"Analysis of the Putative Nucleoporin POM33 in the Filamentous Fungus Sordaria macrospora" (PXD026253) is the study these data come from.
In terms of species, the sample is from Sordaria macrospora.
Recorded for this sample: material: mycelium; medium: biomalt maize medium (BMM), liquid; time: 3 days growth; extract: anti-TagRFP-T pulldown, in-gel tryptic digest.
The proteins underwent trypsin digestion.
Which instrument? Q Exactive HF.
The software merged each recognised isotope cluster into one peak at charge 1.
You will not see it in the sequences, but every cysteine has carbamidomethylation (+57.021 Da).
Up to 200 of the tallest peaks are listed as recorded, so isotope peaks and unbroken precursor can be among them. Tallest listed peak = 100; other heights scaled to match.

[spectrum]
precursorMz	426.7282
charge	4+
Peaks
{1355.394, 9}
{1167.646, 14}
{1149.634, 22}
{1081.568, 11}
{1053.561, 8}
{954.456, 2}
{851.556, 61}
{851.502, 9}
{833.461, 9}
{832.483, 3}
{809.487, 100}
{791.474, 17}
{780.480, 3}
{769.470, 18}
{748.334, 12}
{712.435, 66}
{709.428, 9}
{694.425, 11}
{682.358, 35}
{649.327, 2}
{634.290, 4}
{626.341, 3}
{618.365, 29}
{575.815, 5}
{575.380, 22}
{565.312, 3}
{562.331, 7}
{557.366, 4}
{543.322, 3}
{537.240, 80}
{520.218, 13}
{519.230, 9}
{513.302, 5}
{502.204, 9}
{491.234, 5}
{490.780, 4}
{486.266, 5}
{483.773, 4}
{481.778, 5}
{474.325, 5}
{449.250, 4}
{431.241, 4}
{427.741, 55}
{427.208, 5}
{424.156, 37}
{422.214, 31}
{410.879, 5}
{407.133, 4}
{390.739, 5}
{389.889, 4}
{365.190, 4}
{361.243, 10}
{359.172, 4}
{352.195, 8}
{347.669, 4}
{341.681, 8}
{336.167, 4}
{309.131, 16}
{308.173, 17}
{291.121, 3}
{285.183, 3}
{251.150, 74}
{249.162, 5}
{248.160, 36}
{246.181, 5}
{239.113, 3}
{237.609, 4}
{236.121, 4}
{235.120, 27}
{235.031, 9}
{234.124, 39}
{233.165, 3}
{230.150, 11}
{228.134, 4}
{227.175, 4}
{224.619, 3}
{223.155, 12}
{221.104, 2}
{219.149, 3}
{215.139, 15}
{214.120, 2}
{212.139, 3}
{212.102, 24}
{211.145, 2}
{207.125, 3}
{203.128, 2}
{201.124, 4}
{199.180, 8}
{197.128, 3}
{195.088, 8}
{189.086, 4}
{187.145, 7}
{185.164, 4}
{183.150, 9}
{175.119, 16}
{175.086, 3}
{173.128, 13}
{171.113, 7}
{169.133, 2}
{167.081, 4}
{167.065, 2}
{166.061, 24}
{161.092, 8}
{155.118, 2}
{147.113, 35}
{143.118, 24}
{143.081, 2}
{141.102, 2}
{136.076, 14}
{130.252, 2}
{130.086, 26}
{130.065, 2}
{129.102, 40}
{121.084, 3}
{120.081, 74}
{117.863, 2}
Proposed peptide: IHGNDPNFPHTIITK (0.99)
Formula: C77H118N22O22; Mass error: +2.7 ppm; Bonds covered: 13 of 14; Protein's organism: Sordaria macrospora; Stretches of unproven order: I1-H2
Fragment ions: y1 (147.11), y2 (248.16), y3 (361.24), y4 (474.33), y5 (575.38), y6 (712.44), y7 (809.49), y10 (1167.65), y10 3+ (389.89), b2 (251.15), b3 (308.17), b4 (422.21), b5 (537.24), b6 (634.29), b7 (748.33), y1-H2O (129.10), y1-NH3 (130.09), y2-H2O (230.15), y5-H2O (557.37), y6-H2O (694.43), y7-H2O (791.47), y9-NH3 (1053.56), y10-H2O (1149.63), y10-NH3 2+ (575.82), b5-H2O (519.23), b5-NH3 (520.22), a2 (223.16), internal-TI-CO (187.15), internal-HG (195.09), internal-TI-H2O (197.13), internal-II-CO (199.18), internal-PH-CO (207.13), internal-PN (212.10), internal-TI (215.14), internal-HT-H2O (221.10), internal-II (227.18), internal-PH (235.12), internal-HT (239.11), internal-HGN (309.13), internal-PHT (336.17), internal-HTI (352.20), internal-PNF (359.17), internal-HGND (424.16), internal-PHTI (449.25), internal-PHTII (562.33), Imm-F (120.08), Imm-F M+1 (121.08), internal-PH M+1 (236.12), y2 M+1 (249.16)